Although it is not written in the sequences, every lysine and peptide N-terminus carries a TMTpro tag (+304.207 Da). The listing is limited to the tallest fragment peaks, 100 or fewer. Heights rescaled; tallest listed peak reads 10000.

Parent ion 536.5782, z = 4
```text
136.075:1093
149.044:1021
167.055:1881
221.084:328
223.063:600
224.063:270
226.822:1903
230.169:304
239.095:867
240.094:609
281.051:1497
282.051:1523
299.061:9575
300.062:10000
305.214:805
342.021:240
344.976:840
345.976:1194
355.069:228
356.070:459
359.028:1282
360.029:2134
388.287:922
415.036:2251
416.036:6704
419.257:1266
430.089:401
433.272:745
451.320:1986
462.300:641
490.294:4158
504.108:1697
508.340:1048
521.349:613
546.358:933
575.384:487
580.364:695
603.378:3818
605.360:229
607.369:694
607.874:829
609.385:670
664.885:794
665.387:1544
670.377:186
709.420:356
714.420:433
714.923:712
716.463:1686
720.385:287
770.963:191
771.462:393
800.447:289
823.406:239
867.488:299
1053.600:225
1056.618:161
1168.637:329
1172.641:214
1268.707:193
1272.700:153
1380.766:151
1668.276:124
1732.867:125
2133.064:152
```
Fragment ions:
451.320,y1 +K
508.340,y2 +G
609.385,y3 +T
521.349,y4^2+ +K
607.369,y6^2+ +GD
664.885,y7^2+ +D
714.420,y8^2+ +V
770.963,y9^2+ +L
419.257,b1 +N
490.294,b2 +A
603.378,b3 +I
716.463,b4 +L
462.300,a2
575.384,a3
605.360,internal GDK
720.385,internal DGDK
305.214,intact tag
607.874,y6^2+ isotope
714.923,y8^2+ isotope
What it could be:
* NAILVDGDKTGK (99%)
Elemental formula: C76[13C]21H166N18[15N]6O28
Calculated mass: 2142.2830 Da
Backbone bonds with an ion: 10 of 11
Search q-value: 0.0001
From protein: 4-hydroxyphenylpyruvate dioxygenase (Bd3543, Q6MHJ8)
Species: Bdellovibrio bacteriovorus
Precursor neutral mass: 2142.284 Da
Order taken from the database: G7-D8

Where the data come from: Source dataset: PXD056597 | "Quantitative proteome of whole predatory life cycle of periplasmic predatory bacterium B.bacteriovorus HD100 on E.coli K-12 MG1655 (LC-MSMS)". The sample derives from Bdellovibrio bacteriovorus HD100. Sample details: strain: HD100 and K-12 MG1655; material: cell pellet; genotype: wild type; medium: Ca/HEPES buffer. Enzyme: trypsin. Mass spectrometer: Orbitrap Fusion Lumos.